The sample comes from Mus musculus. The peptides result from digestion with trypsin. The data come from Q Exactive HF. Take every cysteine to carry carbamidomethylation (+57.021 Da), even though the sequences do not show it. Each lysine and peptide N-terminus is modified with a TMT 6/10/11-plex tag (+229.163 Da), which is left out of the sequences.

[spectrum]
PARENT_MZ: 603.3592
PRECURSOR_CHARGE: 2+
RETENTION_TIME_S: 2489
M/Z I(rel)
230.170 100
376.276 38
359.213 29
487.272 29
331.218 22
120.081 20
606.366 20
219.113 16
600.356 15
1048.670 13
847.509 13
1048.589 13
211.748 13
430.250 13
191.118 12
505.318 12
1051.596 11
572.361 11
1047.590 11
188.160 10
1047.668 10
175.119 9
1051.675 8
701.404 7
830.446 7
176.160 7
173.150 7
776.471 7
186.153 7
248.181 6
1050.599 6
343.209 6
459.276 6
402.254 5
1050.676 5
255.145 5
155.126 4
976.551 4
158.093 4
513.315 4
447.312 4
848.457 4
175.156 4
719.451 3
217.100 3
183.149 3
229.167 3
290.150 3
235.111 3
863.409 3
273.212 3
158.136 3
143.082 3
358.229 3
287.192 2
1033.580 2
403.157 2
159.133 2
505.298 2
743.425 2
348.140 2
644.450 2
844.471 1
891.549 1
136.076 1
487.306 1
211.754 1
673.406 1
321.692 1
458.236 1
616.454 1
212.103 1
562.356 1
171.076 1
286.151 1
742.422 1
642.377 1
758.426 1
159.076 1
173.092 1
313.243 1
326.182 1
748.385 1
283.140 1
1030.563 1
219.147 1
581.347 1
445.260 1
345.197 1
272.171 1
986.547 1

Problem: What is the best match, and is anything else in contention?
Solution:
* EAGITEK (99%)

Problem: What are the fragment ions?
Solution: 376.276: y1 +K; 505.318: y2 +E; 606.366: y3 +T; 719.451: y4 +I; 776.471: y5 +G; 847.509: y6 +A; 359.213: b1 +E; 430.250: b2 +A; 487.272: b3 +G; 600.356: b4 +I; 701.404: b5 +T; 830.446: b6 +E; 487.306: y2-H2O; 331.218: a1; 402.254: a2; 459.276: a3; 572.361: a4; 673.406: a5; 230.170: intact tag

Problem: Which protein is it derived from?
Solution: Triosephosphate isomerase (Tpi1, P17751), residues 136 to 142.

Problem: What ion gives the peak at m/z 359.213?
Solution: That's b1 at m/z 359.213, in other words the first residue (E), charge 1+.

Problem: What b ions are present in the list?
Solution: b1, b2, b3, b4, b5 and b6.

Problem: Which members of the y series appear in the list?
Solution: y1, y2, y3, y4, y5 and y6.